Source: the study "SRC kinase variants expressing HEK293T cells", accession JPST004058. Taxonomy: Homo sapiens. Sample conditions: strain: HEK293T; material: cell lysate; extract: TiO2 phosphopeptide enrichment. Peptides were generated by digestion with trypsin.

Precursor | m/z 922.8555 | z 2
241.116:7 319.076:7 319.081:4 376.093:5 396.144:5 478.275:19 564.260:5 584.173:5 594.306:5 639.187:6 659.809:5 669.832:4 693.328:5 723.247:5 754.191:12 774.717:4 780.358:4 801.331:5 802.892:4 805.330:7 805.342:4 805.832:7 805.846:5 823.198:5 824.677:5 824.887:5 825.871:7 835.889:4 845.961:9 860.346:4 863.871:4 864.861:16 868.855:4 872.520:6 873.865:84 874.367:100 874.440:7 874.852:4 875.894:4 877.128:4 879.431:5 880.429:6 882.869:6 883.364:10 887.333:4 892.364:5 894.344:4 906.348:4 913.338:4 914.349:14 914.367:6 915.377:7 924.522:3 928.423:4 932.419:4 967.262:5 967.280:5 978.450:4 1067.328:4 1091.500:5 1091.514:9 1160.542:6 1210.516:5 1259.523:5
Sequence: HT(+79.97)GPNS(+79.97)PDTANDGFVR
Chance of being right: 90%
Calculated mass: 1843.6928 Da
Error: +2.0 ppm
Share of listed intensity explained: 50%
Neutral mass: 1843.696 Da
Order not shown by the fragments: H1-T2, G3-S6, P7-D8, A10-D12, G13-R16
Fragment matches: 478.275: y4, 879.431: y8, 1091.514: y10, 319.081: b2, 754.191: b6, 1067.328: b9, 1160.542: y11-H3PO4, 805.330: y15-H3PO4(2+), 873.865: precursor-H3PO4(2+), 914.349: precursor-NH3(2+), 805.832: y15-H3PO4(2+) 13C, 874.367: precursor-H3PO4(2+) 13C